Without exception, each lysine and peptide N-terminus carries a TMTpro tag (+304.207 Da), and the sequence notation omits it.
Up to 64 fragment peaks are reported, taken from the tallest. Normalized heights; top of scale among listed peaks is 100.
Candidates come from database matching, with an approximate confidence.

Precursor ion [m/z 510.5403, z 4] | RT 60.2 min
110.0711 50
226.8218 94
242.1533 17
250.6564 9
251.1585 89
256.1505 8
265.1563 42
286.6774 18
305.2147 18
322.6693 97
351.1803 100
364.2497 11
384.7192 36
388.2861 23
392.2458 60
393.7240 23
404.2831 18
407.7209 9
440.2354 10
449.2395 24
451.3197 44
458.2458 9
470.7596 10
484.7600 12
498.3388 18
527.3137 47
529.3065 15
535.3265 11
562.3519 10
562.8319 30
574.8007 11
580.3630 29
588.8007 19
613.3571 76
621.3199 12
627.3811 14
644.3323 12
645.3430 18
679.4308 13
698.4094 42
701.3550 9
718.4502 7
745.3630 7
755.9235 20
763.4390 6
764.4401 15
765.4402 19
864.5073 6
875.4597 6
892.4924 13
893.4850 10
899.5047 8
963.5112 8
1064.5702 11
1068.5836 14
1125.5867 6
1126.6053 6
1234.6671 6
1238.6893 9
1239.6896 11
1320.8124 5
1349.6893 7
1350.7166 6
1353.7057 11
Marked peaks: no ion series assigned
Call: not identified

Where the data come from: Digestion: trypsin. The peptides were measured on Orbitrap Fusion Lumos.